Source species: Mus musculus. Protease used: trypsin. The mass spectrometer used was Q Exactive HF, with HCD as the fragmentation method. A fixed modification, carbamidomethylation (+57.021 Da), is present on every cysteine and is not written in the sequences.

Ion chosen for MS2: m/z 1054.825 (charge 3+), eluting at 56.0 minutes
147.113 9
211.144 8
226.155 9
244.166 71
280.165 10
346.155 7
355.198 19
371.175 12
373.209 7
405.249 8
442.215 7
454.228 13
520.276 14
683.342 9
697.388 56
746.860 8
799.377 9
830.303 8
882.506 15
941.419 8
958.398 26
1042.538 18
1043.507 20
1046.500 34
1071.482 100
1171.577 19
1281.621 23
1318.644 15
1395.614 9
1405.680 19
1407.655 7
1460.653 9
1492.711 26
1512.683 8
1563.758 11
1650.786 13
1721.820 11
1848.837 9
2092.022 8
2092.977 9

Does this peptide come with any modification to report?
No.

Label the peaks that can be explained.
147.113  y1 +K
244.166  y2 +P
373.209  y3 +E
697.388  y6 +PQV
882.506  y8 +GK
1042.538  y9 +C
1171.577  y10 +E
1318.644  y11 +F
1405.680  y12 +S
1492.711  y13 +S
746.860  y13++
1563.758  y14 +A
1650.786  y15 +S
1721.820  y16 +A
941.419  y17++ +C
1046.500  y19++ +PL
405.249  b3 +KLY
520.276  b4 +D
683.342  b5 +Y
958.398  b7 +CD
1071.482  b8 +I
1281.621  b10 +PL
1512.683  b12 +CA
226.155  y2-H2O
355.198  y3-H2O
211.144  internal-IP
346.155  internal-CGK
371.175  internal-PLC
442.215  internal-PLCA
454.228  internal-PQVE

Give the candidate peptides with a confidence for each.
KLYDYCDIPLCASASSFECGKPQVEPK [0.99]

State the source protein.
Plasminogen (Plg, P20918), residues 550 to 576.

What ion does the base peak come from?
The peak at m/z 1071.482 belongs to b8, i.e. the first 8 residues (KLYDYCDI), charge 1+.